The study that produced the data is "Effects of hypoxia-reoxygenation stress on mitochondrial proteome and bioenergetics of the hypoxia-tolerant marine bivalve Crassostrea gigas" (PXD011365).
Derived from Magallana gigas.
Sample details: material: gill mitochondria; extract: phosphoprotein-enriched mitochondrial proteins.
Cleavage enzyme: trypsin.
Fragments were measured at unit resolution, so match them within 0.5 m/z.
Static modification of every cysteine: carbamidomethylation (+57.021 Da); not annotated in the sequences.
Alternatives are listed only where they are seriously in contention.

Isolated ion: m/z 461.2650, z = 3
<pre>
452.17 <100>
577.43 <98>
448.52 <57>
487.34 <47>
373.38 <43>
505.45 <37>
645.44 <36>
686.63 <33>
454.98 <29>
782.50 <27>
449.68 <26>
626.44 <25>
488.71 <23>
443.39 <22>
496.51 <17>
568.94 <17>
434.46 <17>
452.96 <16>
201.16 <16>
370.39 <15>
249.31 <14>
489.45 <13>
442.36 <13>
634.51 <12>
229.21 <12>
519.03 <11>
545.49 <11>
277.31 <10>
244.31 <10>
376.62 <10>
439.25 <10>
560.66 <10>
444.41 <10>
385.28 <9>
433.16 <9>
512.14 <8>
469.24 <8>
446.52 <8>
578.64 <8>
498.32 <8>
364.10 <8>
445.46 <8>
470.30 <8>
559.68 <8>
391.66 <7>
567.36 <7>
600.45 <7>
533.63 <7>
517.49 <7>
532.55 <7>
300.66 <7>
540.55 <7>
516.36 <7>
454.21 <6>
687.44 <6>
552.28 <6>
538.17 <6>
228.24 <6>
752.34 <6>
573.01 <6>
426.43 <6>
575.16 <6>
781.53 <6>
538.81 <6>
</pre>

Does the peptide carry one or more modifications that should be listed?
No, none.

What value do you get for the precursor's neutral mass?
1380.773 Da, the result of (m/z minus 1.00728) times 3.

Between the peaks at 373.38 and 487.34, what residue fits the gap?
The residue mass of asparagine (N) is 114.04, which matches the gap of 113.96.

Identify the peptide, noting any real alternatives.
DLSKPIGALNPTR, probability 98%

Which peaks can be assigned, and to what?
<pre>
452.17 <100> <unknown>
577.43 <98> <y11++>
448.52 <57> <b9++>
487.34 <47> <y4>
373.38 <43> <y3>
505.45 <37> <b10++>
645.44 <36> <unknown>
686.63 <33> <unknown>
454.98 <29> <unknown>
782.50 <27> <b8>
449.68 <26> <unknown>
626.44 <25> <unknown>
488.71 <23> <unknown>
443.39 <22> <unknown>
496.51 <17> <b10-H2O++>
568.94 <17> <unknown>
434.46 <17> <unknown>
452.96 <16> <unknown>
201.16 <16> <a2>
370.39 <15> <unknown>
249.31 <14> <unknown>
489.45 <13> <unknown>
442.36 <13> <unknown>
634.51 <12> <unknown>
229.21 <12> <b2>
519.03 <11> <unknown>
545.49 <11> <unknown>
277.31 <10> <unknown>
244.31 <10> <y4++>
376.62 <10> <unknown>
439.25 <10> <unknown>
560.66 <10> <unknown>
444.41 <10> <unknown>
385.28 <9> <unknown>
433.16 <9> <unknown>
512.14 <8> <unknown>
469.24 <8> <unknown>
446.52 <8> <unknown>
578.64 <8> <unknown>
498.32 <8> <unknown>
364.10 <8> <unknown>
445.46 <8> <unknown>
470.30 <8> <unknown>
559.68 <8> <unknown>
391.66 <7> <unknown>
567.36 <7> <unknown>
600.45 <7> <y5>
533.63 <7> <unknown>
517.49 <7> <unknown>
532.55 <7> <unknown>
300.66 <7> <unknown>
540.55 <7> <unknown>
516.36 <7> <unknown>
454.21 <6> <unknown>
687.44 <6> <unknown>
552.28 <6> <unknown>
538.17 <6> <unknown>
228.24 <6> <unknown>
752.34 <6> <unknown>
573.01 <6> <unknown>
426.43 <6> <unknown>
575.16 <6> <unknown>
781.53 <6> <unknown>
538.81 <6> <unknown>
</pre>

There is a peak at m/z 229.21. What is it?
m/z 229.21 is labelled b2, which refers to the first 2 residues (DL), charge 1+.

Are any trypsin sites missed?
The peptide contains none.